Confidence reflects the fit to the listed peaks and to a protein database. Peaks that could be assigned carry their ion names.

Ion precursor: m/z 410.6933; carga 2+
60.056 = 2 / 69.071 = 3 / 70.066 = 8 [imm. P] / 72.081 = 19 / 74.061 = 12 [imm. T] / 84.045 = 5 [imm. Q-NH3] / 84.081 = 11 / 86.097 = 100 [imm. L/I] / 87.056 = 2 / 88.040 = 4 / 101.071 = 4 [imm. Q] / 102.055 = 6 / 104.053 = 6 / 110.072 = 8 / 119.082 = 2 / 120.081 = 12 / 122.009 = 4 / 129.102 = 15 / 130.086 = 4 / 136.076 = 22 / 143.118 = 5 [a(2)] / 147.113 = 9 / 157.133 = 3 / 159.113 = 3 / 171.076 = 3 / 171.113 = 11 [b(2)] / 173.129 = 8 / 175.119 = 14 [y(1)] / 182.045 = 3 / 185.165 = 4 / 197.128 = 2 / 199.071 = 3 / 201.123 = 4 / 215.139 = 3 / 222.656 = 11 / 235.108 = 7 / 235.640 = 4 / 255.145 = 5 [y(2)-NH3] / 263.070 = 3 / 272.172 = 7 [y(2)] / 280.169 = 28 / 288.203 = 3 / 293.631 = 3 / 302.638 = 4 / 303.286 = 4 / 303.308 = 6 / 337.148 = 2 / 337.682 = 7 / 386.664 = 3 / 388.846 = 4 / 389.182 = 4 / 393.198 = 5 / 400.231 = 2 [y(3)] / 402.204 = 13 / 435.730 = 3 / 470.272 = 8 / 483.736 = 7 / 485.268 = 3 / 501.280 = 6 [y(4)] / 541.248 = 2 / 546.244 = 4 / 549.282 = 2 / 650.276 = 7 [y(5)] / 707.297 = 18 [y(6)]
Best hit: IGC[Methylthio]TQPR
Confidence: 99%
Elemental formula: C32H57N11O10S2; Precursor error: -1.3 ppm; Cleavages seen: 6 of 6; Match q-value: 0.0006; Measured neutral mass: 819.372 Da; Order taken from the database: none

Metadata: The sample under study is from Mus musculus. The study asks how Fgf/Erk signalling inhibition in mouse trophoblast stem cells turns the repressor Erf into a partner of the NCoR1/2 co-repressor complex to drive differentiation. Flag-tagged Erf or Tbl1x was pulled down from nuclear extracts of PD0325901-treated cells and interactors were identified by mass spectrometry. These two runs are Tbl1x-3xFlag pull-downs after PD treatment. Recorded for this sample: strain: TSGFP trophoblast stem cell line; material: trophoblast stem cells; genotype: Tbl1x-3xFlag overexpression; treatment: PD0325901; dose: 3 µM; extract: anti-FLAG co-immunoprecipitation of nuclear extract, on-bead digest; method: Q Exactive HF. The peptides result from digestion with trypsin. The method of fragmentation was HCD.